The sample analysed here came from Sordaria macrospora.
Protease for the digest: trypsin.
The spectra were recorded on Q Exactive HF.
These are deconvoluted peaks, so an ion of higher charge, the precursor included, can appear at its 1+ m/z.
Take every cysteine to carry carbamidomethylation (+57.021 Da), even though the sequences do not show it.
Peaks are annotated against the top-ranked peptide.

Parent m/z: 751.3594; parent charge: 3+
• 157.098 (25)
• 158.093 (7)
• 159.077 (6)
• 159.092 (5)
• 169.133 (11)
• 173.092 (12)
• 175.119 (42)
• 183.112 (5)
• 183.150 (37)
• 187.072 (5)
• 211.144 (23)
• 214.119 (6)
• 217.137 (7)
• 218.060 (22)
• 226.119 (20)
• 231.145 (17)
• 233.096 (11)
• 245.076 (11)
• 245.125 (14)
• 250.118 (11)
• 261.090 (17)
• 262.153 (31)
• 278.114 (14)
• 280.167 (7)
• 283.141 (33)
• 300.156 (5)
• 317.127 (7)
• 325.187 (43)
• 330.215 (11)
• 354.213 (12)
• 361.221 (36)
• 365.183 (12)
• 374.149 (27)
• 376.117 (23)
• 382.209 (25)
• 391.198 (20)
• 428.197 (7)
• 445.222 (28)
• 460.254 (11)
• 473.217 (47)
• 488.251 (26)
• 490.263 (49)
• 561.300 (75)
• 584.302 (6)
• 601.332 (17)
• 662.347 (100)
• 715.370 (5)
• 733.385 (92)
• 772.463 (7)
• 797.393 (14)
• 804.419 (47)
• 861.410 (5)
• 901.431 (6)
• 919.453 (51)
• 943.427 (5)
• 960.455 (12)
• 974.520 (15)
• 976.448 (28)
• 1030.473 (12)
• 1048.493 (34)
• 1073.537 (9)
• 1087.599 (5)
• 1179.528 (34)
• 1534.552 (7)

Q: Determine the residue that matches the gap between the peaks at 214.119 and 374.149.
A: The difference is 160.030, which corresponds to cysteine (C) with carbamidomethylation, residue mass 160.031.

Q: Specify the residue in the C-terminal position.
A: R (arginine).

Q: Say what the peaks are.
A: [(175.119, "y1"), (262.153, "y2"), (361.221, "y3"), (490.263, "y4"), (561.300, "y5"), (662.347, "y6"), (733.385, "y7"), (804.419, "y8"), (919.453, "y9"), (1048.493, "y10"), (1179.528, "y11"), (157.098, "b2"), (214.119, "b3"), (374.149, "b4"), (473.217, "b5"), (797.393, "b8"), (960.455, "b9"), (1073.537, "b10"), (158.093, "y1-NH3"), (245.125, "y2-NH3"), (715.370, "y7-H2O"), (901.431, "y9-H2O"), (1030.473, "y10-H2O"), (943.427, "b9-NH3"), (445.222, "a5"), (159.077, "int DA-CO"), (173.092, "int AT"), (183.150, "int PI-CO"), (187.072, "int DA"), (211.144, "int PI"), (218.060, "int GC"), (233.096, "int ME-CO"), (245.076, "int ED"), (250.118, "int NY-CO"), (261.090, "int ME"), (278.114, "int NY"), (300.156, "int AEV"), (317.127, "int VGC"), (325.187, "int PIN"), (376.117, "int MED"), (391.198, "int INY"), (488.251, "int PINY"), (601.332, "int PINYL")]

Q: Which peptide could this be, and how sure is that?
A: GVGCVPINYLMEDAATAEVSR
Match probability: 0.99